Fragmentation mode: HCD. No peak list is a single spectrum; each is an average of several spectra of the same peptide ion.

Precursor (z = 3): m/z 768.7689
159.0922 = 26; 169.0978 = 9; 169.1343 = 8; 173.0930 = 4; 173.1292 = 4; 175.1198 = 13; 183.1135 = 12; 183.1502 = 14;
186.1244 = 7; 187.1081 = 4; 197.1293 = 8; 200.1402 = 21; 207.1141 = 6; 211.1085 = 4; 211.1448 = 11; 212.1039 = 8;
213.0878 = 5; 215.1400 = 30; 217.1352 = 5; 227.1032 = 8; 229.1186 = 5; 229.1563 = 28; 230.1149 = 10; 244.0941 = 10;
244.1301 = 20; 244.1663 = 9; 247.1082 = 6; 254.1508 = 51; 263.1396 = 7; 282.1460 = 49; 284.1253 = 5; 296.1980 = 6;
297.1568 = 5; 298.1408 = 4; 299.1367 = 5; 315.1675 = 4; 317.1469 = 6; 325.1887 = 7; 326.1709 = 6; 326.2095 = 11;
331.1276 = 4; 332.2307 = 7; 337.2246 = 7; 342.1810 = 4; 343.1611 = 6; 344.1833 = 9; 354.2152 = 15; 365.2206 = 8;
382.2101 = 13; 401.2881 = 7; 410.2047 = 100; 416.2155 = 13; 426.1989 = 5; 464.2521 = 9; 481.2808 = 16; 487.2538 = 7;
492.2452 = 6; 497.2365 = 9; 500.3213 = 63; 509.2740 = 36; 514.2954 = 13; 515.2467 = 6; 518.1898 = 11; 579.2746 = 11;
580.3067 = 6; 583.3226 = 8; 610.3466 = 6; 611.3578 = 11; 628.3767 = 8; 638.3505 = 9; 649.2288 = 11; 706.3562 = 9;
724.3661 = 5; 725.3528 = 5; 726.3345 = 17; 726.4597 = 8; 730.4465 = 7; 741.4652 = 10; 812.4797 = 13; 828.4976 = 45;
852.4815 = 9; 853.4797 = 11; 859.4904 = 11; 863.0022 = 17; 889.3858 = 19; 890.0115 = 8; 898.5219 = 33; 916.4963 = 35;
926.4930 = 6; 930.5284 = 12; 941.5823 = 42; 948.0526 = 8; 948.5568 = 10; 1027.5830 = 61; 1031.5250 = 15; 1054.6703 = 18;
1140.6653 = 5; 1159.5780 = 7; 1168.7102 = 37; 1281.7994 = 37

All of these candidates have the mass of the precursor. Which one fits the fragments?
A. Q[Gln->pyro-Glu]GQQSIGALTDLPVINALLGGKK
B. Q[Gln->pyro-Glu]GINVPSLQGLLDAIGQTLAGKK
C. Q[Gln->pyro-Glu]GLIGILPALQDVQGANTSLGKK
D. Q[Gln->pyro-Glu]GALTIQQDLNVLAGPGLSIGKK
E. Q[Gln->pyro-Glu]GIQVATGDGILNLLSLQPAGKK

Q[Gln->pyro-Glu]GIQVATGDGILNLLSLQPAGKK, candidate E. Matches among the b and y ions: 1 for A, 2 for B, 2 for C, 2 for D and 18 for E.

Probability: 0.99
Fragment matches:
* 332.23 = y3
* 500.32 = y5
* 628.38 = y6
* 741.47 = y7
* 828.50 = y8
* 941.58 = y9
* 1054.67 = y10
* 1168.71 = y11
* 1281.80 = y12
* 726.46 = y14²⁺
* 812.48 = y16²⁺
* 863.00 = y17²⁺
* 898.52 = y18²⁺
* 948.05 = y19²⁺
* 282.15 = b3
* 410.20 = b4
* 509.27 = b5
* 580.31 = b6
* 611.36 = y6-NH3
* 890.01 = y18-NH3²⁺
* 492.25 = b5-NH3
* 254.15 = a3
* 382.21 = a4
* 481.28 = a5
* 169.10 = PA internal
* 173.09 = AT internal
* 186.12 = GK internal
* 212.10 = ATG-H2O internal
* 230.11 = ATG internal
* 297.16 = QPA internal
* 331.13 = TGDG internal
* 343.16 = GDGI internal
* 354.22 = PAGK internal
* 948.56 = y19²⁺ 13C